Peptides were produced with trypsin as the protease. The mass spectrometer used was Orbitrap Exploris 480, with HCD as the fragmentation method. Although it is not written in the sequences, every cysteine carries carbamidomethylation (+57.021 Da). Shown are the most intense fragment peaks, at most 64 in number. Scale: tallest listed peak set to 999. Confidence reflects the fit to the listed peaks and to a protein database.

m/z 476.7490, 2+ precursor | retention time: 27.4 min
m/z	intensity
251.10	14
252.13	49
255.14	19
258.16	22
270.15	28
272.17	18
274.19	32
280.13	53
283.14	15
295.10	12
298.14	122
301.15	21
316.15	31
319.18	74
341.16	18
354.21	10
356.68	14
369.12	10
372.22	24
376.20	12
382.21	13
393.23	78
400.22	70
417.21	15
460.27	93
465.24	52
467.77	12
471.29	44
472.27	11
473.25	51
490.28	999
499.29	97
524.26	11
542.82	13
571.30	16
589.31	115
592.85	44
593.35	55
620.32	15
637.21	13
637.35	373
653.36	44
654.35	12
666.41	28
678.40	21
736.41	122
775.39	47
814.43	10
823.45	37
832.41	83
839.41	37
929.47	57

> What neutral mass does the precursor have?
The neutral mass is 951.483 Da, from (m/z − 1.00728) × 2.

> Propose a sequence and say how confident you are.
ESVFPFAR (very strong)

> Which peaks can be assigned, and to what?
- 298.14: b3-H2O
- 316.15: b3
- 319.18: y5++
- 376.20: y3-NH3
- 393.23: y3
- 473.25: y4-NH3
- 490.28: y4
- 620.32: y5-NH3
- 637.35: y5
- 736.41: y6
- 823.45: y7

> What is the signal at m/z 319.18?
The peak at m/z 319.18 is assigned to y5++, which represents the last 5 residues (FPFAR), charge 2+.

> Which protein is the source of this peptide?
Carbamoyl phosphate synthase large chain (carB, Q1D6Y8), residues 893 to 900.

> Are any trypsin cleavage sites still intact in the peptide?
Missed cleavages: none.

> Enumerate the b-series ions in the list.
b3.